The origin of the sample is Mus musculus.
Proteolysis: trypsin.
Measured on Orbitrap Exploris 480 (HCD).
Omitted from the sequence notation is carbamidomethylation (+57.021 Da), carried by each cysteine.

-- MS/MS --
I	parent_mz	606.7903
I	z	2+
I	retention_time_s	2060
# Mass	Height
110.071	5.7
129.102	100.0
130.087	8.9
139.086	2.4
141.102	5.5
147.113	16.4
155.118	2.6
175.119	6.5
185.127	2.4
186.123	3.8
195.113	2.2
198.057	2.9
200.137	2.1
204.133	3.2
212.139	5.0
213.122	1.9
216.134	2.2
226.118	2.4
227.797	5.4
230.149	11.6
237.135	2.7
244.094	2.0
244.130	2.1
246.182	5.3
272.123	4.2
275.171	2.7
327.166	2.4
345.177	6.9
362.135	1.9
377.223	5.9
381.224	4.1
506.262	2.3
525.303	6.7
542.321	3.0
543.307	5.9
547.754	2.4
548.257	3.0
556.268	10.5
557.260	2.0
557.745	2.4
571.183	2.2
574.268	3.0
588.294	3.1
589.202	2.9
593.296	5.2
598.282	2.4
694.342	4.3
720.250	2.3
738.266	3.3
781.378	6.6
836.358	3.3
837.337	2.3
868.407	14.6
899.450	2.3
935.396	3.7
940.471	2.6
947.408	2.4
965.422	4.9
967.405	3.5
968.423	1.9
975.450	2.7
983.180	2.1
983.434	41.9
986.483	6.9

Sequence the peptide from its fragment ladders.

The precursor m/z of 606.7903 at charge 2+ translates to a neutral mass of 1211.566 Da.

y fragments, read from the C-terminus, starting with one water and one proton (19.018):
y1 147.113: +128.095 = K
y2 246.182: +99.069 = V
y3 377.223: +131.041 = M
y4 506.262: +129.039 = E
y5 593.296: +87.034 = S
y6 694.342: +101.046 = T
y7 781.378: +87.036 = S
y8 868.407: +87.029 = S
y9 983.434: +115.027 = D
Subtract the last y ion from the whole peptide (MH+): 229.14 = a gap, perhaps K + T

b ions in order from the N-terminus, measured from a proton (1.007):
b2 230.149: +229.142 = a gap, perhaps K + T
b3 345.177: +115.028 = D
b? 836.358: +491.181 = an unresolved gap
b? 967.405: +131.047 = M
End of the b ladder to MH+ - H2O: 227.16 = a gap, perhaps A + R, or K + V

The steps fix <gap 229.142>DSSTSEMVK, where a mass stands for residues that they leave open.

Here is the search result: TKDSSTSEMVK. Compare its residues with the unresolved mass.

Gap 229.142 -> TK (229.143)
Whole peptide: calculated 1211.570 Da, measured 1211.566.

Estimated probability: 99%
Peak labels: y1-H2O+ (129.10); y9+ (983.43); y1+ (147.11); y8+ (868.41); b2+ (230.15); y10++ (556.27); y1-NH3+ (130.09); b3+ (345.18); y7+ (781.38); y3+ (377.22); y2+ (246.18); y5+ (593.30); b2-H2O+ (212.14); y9-H2O+ (965.42); y6+ (694.34); b9+ (967.41); b8+ (836.36); y10-NH3++ isotope (548.26); y10-NH3++ (547.75); b3-H2O+ (327.17); p-NH3++ (598.28); y4+ (506.26); internal KD-CO (216.13); internal KD (244.13); b2-NH3+ (213.12)